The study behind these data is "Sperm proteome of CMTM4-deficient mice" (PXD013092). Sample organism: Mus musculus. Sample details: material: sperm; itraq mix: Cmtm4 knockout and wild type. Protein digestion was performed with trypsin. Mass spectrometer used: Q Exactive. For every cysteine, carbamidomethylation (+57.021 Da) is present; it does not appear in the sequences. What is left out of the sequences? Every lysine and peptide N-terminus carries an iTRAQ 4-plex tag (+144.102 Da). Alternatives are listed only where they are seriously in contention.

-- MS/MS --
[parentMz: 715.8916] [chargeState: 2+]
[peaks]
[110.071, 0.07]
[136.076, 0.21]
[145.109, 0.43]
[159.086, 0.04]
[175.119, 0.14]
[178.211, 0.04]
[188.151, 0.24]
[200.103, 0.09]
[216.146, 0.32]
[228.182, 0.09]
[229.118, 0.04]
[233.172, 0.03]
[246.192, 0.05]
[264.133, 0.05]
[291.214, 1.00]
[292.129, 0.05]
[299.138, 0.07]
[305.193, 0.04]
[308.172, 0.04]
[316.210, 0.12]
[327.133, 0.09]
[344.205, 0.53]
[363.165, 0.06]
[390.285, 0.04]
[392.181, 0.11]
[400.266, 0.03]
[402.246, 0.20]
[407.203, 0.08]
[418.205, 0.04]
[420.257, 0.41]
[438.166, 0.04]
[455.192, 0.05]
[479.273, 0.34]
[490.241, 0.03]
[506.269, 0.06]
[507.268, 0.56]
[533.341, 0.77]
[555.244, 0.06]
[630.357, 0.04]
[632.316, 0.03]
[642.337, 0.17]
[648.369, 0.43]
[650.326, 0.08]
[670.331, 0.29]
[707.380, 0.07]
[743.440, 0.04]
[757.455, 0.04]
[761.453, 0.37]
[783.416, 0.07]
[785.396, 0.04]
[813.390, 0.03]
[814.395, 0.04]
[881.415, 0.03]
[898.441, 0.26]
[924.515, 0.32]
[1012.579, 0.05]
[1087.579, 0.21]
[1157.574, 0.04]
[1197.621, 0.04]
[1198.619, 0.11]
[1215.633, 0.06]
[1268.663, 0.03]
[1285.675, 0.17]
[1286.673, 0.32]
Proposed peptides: {"AQYYLDLEK": "confident"}
Formula: C61[13C]6H103N13[15N]2O19
Calculated monoisotopic mass: 1429.7697 Da
Observed mass: 1429.769 Da
Order not fixed by the main ion series: none
Matched peaks:
136.08  immonium Y
145.11  intact tag
188.15  a1
216.15  b1
229.12  internal-LD
264.13  internal-QY-CO
291.21  y1
292.13  internal-QY
299.14  internal-YY-CO
316.21  a2
327.13  internal-YY
344.21  b2
392.18  internal-YLD
402.25  y2-H2O
420.26  y2
455.19  internal-QYY
479.27  a3
490.24  b3-NH3
507.27  b3
533.34  y3
555.24  internal-YYLD
630.36  y4-H2O
642.34  a4
648.37  y4
670.33  b4
707.38  precursor-NH3²⁺
743.44  y5-H2O
761.45  y5
783.42  b5
881.42  b6-NH3
898.44  b6
924.52  y6
1087.58  y7
1197.62  y8-H2O
1198.62  y8-NH3
1215.63  y8